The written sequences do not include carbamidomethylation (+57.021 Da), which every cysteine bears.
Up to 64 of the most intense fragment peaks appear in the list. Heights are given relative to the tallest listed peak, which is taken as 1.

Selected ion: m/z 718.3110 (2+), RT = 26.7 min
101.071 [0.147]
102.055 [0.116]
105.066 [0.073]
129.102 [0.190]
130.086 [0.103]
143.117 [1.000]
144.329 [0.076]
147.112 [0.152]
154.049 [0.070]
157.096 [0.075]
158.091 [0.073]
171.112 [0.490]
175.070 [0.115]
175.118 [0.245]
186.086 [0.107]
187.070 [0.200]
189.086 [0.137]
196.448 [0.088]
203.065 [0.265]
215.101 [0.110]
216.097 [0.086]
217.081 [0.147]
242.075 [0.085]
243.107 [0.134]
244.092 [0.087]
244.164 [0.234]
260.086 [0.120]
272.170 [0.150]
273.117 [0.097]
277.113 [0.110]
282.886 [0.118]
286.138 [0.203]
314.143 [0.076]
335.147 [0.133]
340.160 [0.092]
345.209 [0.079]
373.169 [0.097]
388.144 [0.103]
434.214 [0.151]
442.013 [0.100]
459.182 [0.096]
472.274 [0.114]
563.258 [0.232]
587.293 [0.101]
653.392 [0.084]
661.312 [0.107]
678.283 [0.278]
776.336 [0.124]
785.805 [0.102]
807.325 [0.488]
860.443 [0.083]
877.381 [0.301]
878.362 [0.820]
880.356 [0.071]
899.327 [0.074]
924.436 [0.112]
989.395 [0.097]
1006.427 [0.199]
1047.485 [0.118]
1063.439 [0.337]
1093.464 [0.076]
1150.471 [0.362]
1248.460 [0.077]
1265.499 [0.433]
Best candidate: AVDSGQAEDEVCR
Confidence in the match: 0.99
Runners-up: none close
Mods: only the fixed ones; Error: +2.0 ppm; Intensity explained: 62%; Residues whose order the peaks leave open: A1-V2
What each peak is:
101.071,immonium Q
102.055,immonium E
143.117,a2
158.091,y1-NH3
171.112,b2
175.070,DS-CO internal
175.118,y1
186.086,GQ internal
203.065,DS internal
215.101,VD internal
242.075,DSG-H2O internal
260.086,DSG internal
273.117,SGQ internal
286.138,b3
335.147,y2
373.169,b4
388.144,DSGQ internal
434.214,y3
563.258,y4
678.283,y5
807.325,y6
878.362,y7
989.395,y8-NH3
1006.427,y8
1063.439,y9
1150.471,y10
1265.499,y11

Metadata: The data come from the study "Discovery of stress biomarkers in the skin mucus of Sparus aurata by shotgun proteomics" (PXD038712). The sample is from Sparus aurata. Sample details: material: skin mucus; treatment: repeated net-handling. For digestion, trypsin was used. Measurements were performed with Q Exactive as the instrument.